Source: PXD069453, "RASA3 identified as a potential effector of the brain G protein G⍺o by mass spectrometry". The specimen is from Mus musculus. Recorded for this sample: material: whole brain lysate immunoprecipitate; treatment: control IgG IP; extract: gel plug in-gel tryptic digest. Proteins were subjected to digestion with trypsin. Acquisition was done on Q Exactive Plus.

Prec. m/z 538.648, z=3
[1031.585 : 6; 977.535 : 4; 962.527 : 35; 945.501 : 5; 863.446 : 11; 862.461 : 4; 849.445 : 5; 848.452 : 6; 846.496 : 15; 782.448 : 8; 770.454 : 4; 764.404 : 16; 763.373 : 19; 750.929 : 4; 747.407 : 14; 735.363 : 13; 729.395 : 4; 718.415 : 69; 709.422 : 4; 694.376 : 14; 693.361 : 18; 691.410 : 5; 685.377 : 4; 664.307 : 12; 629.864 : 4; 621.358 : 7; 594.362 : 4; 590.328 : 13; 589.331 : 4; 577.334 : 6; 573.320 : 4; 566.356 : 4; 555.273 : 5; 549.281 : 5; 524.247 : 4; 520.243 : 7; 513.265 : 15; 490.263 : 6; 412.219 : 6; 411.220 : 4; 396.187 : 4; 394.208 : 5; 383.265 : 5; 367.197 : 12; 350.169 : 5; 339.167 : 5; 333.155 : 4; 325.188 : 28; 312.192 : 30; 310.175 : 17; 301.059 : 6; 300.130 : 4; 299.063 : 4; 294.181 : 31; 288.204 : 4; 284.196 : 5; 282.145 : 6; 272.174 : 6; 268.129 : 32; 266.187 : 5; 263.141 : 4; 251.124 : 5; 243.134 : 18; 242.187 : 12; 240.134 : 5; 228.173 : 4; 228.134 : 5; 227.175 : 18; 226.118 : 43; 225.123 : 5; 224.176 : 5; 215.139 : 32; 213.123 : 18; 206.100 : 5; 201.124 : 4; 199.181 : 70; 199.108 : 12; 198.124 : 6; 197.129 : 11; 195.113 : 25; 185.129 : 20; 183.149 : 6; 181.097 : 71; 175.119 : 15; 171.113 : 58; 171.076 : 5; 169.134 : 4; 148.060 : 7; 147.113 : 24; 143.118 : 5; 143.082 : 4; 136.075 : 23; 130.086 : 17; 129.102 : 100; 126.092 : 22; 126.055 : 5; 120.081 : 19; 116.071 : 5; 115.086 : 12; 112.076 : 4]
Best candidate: IIELNGQKPPLTYK (99%)
Matched intensity: 35%
Bond coverage: 11 of 13
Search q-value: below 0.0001
Source protein: Cryptochrome-2 (Cry2, Q9R194)
Residues: 156-169
Precursor neutral mass: 1612.922 Da
Stretches of unproven order: G6-Q7, P10-L11
Fragment ions:
| m/z | ion |
|---|---|
| 129.102 | y1-18 |
| 130.086 | y1-17 |
| 136.075 | immonium Y |
| 147.113 | y1 |
| 199.181 | a2 |
| 227.175 | b2 |
| 294.181 | PLT-18 internal |
| 300.130 | NGQ internal |
| 310.175 | y2 |
| 312.192 | PLT internal |
| 411.220 | y3 |
| 573.320 | y10^2+ |
| 621.358 | y5 |
| 629.864 | y11^2+ |
| 685.377 | y12-18^2+ |
| 694.376 | y12^2+ |
| 718.415 | y6 |
| 750.929 | y13^2+ |
| 846.496 | y7 |
| 1031.585 | y9 |